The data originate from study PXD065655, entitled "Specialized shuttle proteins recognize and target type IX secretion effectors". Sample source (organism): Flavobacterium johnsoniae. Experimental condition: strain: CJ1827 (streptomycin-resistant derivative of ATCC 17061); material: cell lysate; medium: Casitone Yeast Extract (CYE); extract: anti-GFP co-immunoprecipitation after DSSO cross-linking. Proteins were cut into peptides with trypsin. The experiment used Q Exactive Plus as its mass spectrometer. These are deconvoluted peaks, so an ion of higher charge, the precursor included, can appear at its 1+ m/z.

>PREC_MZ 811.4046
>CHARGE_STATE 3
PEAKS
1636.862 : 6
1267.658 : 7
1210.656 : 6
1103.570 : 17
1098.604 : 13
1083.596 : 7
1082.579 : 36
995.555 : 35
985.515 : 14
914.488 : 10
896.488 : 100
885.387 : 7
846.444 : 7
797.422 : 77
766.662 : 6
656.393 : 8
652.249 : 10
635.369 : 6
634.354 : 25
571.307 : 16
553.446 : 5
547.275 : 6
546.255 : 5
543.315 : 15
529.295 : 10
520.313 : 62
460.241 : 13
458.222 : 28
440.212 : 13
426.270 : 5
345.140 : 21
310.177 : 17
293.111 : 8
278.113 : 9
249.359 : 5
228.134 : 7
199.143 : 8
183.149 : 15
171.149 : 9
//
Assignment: LGSEAISTYENGQSVVYNPLYK [almost certain, 99%]
Molecular formula: C109H166N26O37; Error: +0.5 ppm; Intensity explained: 73%; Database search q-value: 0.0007; From protein: Outer membrane receptor proteins, mostly Fe transport (SAMN05444388_103133, A0A1M5KNR4); Residues: 537-558; Precursor neutral mass: 2431.192 Da
Fragment ions:
mz,ion
310.177,y2
520.313,y4
634.354,y5
797.422,y6
896.488,y7
995.555,y8
1082.579,y9
1210.656,y10
1267.658,y11
458.222,b5
571.307,b6
440.212,b5-H2O
543.315,a6
171.149,int. VV-CO
199.143,int. VV
278.113,int. YN
293.111,int. YE
345.140,int. GSEA